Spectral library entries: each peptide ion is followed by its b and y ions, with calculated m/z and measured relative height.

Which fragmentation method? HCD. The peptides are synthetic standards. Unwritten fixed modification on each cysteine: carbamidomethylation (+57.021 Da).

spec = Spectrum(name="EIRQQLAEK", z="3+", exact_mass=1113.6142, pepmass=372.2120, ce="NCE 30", mz=[147.113, 174.100, 276.155, 347.193, 436.751, 460.277, 493.293, 588.335, 655.352], intensity=[8257, 454, 3442, 10000, 1666, 2502, 224, 138, 825], ion=["y1", "y3(2+)", "y2", "y3", "y7(2+)", "y4", "y8(2+)", "y5", "b5"])

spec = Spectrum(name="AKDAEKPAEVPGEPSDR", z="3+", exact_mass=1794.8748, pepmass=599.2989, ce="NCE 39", mz=[175.119, 200.139, 237.619, 290.146, 315.166, 370.701, 377.178, 379.177, 386.203, 406.219, 474.231, 515.246, 520.275, 577.278, 603.273, 641.325, 643.341, 660.295, 757.348, 798.879, 811.431, 856.416, 940.473, 985.458, 1039.542, 1056.496, 1153.548, 1281.643], intensity=[2991, 1005, 228, 182, 786, 66, 355, 2776, 381, 59, 6934, 672, 65, 53, 811, 195, 746, 4587, 10000, 81, 180, 723, 900, 295, 506, 254, 1997, 51], ion=["y1", "b2", "y4(2+)", "y2", "b3", "b7(2+)", "y3", "y7(2+)", "b4", "b8(2+)", "y4", "b5", "b10(2+)", "y11(2+)", "y5", "y12(2+)", "b6", "y6", "y7", "y15(2+)", "b8", "y8", "b9", "y9", "b10", "y10", "y11", "y12"])

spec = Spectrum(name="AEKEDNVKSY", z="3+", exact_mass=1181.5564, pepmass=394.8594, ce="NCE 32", mz=[182.081, 199.108, 201.087, 269.113, 287.129, 329.182, 344.151, 397.208, 458.225, 491.746, 496.277, 573.251, 610.320, 687.294, 725.346, 786.363, 854.389], intensity=[8999, 646, 2457, 8306, 320, 560, 292, 10000, 1536, 1261, 2554, 2391, 407, 1365, 514, 255, 1338], ion=["y1", "y3(2+)", "b2", "y2", "b5(2+)", "b3", "b6(2+)", "y3", "b4", "y8(2+)", "y4", "b5", "y5", "b6", "y6", "b7", "y7"])

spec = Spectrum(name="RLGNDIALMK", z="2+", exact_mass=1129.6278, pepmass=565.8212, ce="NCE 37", mz=[147.113, 278.153, 335.188, 391.237, 441.257, 556.284, 669.368, 740.405, 853.489], intensity=[10000, 2340, 1132, 1071, 876, 5557, 1531, 6602, 3442], ion=["y1", "y2", "b6(2+)", "y3", "b4", "b5", "b6", "b7", "b8"])

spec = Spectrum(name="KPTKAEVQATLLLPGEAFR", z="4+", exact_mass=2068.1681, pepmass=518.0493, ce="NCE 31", mz=[175.119, 226.155, 322.187, 327.203, 338.674, 393.224, 395.216, 441.756, 477.274, 522.267, 527.798, 579.289, 584.340, 640.882, 676.341, 697.424, 754.446, 789.425, 882.504, 953.541, 1054.589, 1167.673, 1280.757], intensity=[734, 408, 177, 129, 10000, 779, 260, 235, 320, 950, 1804, 3923, 4570, 2515, 9810, 331, 426, 414, 329, 169, 140, 424, 148], ion=["y1", "b2", "y2", "b3", "y6(2+)", "y3", "y7(2+)", "b8(2+)", "b9(2+)", "y4", "b10(2+)", "y5", "b11(2+)", "b12(2+)", "y6", "b13(2+)", "b7", "y7", "b8", "b9", "b10", "b11", "b12"])

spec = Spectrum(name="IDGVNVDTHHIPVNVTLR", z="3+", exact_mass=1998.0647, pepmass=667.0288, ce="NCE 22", mz=[175.119, 229.118, 286.140, 385.208, 399.745, 456.287, 499.251, 524.817, 544.760, 593.346, 598.320, 601.302, 643.870, 701.383, 713.346, 750.918, 798.483, 805.918, 807.939, 857.473, 885.984, 911.567, 943.498, 1088.512, 1201.596], intensity=[238, 2949, 1516, 1349, 4026, 483, 512, 234, 2308, 268, 351, 8745, 1265, 2834, 317, 1394, 9741, 255, 10000, 974, 8203, 430, 6528, 1085, 1119], ion=["y1", "b2", "b3", "b4", "y7(2+)", "y8(2+)", "b5", "y9(2+)", "b10(2+)", "y10(2+)", "b6", "b11(2+)", "y11(2+)", "y12(2+)", "b7", "y13(2+)", "y7", "b15(2+)", "y14(2+)", "y15(2+)", "y16(2+)", "y8", "y17(2+)", "b10", "b11"])

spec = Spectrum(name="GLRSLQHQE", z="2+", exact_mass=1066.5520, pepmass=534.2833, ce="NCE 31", mz=[148.060, 171.113, 276.119, 327.214, 328.198, 396.727, 413.178, 414.246, 449.230, 460.757, 505.773, 527.330, 541.237, 654.321, 655.389, 741.353, 792.448, 897.454], intensity=[147, 237, 2446, 599, 96, 4714, 2527, 263, 140, 10000, 69, 949, 207, 100, 6309, 316, 6553, 138], ion=["y1", "b2", "y2", "b3", "b6(2+)", "b7(2+)", "y3", "b4", "y7(2+)", "b8(2+)", "y8(2+)", "b5", "y4", "y5", "b6", "y6", "b7", "y7"])

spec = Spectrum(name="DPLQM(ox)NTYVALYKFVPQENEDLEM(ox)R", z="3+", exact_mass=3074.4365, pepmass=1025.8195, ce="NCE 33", mz=[175.119, 213.087, 322.154, 326.171, 454.230, 564.281, 601.265, 638.777, 816.356, 850.921, 922.393, 979.419, 999.485, 1051.436, 1078.487, 1130.551, 1149.525, 1262.609, 1276.547, 1311.614, 1375.616, 1375.644, 1522.684], intensity=[530, 3020, 720, 2449, 1605, 1102, 759, 1871, 813, 714, 489, 1011, 517, 663, 596, 775, 1100, 620, 10000, 1519, 1683, 1683, 1399], ion=["y1", "b2", "y2", "b3", "b4", "y4", "b5", "y10(2+)", "b7", "b14(2+)", "y7", "b8", "y16(2+)", "y8", "b9", "y18(2+)", "b10", "b11", "y10", "y21(2+)", "y11", "y22(2+)", "y12"])

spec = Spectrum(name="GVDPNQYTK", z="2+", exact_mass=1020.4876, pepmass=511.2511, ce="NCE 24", mz=[147.113, 157.097, 248.160, 272.124, 327.166, 369.177, 375.693, 411.224, 433.206, 482.740, 539.282, 611.278, 653.325, 750.378, 774.342, 865.405, 875.389], intensity=[415, 4434, 407, 3811, 62, 46, 4209, 409, 6440, 164, 221, 119, 692, 10000, 171, 9985, 356], ion=["y1", "b2", "y2", "b3", "y5(2+)", "b4", "y6(2+)", "y3", "y7(2+)", "y8(2+)", "y4", "b6", "y5", "y6", "b7", "y7", "b8"])